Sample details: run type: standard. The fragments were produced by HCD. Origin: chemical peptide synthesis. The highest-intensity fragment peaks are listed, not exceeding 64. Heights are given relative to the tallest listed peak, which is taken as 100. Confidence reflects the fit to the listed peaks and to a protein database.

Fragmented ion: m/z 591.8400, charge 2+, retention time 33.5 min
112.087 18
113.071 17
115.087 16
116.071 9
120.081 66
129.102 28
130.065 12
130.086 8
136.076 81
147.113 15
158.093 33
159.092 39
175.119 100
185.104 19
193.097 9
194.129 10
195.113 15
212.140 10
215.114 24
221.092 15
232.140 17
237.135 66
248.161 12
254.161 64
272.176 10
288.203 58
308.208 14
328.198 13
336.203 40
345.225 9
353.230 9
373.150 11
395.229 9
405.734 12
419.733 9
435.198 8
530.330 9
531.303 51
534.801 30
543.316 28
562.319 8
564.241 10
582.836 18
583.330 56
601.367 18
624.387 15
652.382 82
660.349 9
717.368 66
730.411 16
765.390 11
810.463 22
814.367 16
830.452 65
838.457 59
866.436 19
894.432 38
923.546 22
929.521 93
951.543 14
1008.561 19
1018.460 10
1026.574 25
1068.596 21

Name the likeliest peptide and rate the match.
PRVIGEWIGR
Estimated probability: 0.99

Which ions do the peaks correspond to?
m/z 175.119: y1
m/z 929.521: y8
m/z 652.382: b6
m/z 717.368: y6
m/z 237.135: b2-NH3
m/z 830.452: y7
m/z 254.161: b2
m/z 838.457: b7
m/z 583.330: prec-NH3^2+
m/z 531.303: y4
m/z 336.203: b3-NH3
m/z 159.092: immonium W
m/z 158.093: y1-NH3
m/z 534.801: y9-NH3^2+
m/z 543.316: y9^2+
m/z 215.114: y2-NH3
m/z 810.463: a7
m/z 923.546: a8
m/z 1068.596: y9-NH3
m/z 1008.561: b9
m/z 582.836: prec-H2O^2+
m/z 112.087: immonium R-NH3
m/z 232.140: y2
m/z 624.387: a6
m/z 951.543: b8
m/z 328.198: y3-NH3
m/z 373.150: internal GEW
m/z 660.349: y5
m/z 353.230: b3
m/z 419.733: b7^2+
m/z 345.225: y3

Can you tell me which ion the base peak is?
Peak m/z 175.119 -> y1: the last residue (R), charge 1+.

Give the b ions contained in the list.
b2, b3, b6, b7, b8 and b9.

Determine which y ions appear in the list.
y1, y2, y3, y4, y5, y6, y7, y8 and y9.